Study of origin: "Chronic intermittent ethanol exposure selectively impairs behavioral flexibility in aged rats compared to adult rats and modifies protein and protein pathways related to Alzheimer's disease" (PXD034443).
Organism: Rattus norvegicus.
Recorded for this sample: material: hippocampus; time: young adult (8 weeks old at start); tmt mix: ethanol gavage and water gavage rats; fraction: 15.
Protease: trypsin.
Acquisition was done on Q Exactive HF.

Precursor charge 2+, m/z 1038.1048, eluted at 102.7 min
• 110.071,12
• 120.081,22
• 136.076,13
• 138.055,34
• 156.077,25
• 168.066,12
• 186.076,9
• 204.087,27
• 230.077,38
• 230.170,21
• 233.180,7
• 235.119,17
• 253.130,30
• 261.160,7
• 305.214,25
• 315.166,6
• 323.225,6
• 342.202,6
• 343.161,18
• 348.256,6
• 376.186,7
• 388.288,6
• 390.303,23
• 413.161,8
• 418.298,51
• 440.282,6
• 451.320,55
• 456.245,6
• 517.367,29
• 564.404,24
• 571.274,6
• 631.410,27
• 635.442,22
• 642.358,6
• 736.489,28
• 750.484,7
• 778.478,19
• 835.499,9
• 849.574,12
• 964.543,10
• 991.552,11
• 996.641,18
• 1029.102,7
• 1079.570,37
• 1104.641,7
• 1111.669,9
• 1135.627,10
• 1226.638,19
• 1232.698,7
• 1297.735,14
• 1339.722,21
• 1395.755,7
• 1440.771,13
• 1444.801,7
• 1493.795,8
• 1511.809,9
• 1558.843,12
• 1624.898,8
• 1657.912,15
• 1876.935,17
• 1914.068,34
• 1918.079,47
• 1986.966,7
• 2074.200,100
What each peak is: y1 +K(+304.21) = 451.320, y2 +L = 564.404, y3 +A = 635.442, y4 +T = 736.489, y5 +L = 849.574, y6 +F = 996.641, y7 +D = 1111.669, y9 +GE = 1297.735, y10 +F = 1444.801, y11 +N = 1558.843, y12 +V = 1657.912, b1 +(+304.21)-I = 418.298, b2 +V = 517.367, b3 +N = 631.410, b4 +F = 778.478, b5 +G = 835.499, b6 +E = 964.543, b7 +D = 1079.570, b8 +F = 1226.638, b9 +L = 1339.722, b10 +T = 1440.771, b11 +A = 1511.809, b12 +L = 1624.898, b11-H2O = 1493.795, a1 = 390.303, a4 = 750.484, prec-H2O++ = 1029.102, int(FL) = 261.160, int(DFL) = 376.186, imm F = 120.081, tag ion = 305.214
Sequence: (+304.21)-IVNFGEDFLTALK(+304.21) (0.99)
Chemical formula: C85[13C]14H157N17[15N]4O26
Calculated mass: 2074.1960 Da
Precursor error: -0.4 ppm
Bonds covered: 12 of 12
Peptide ends: one end was not made by the enzyme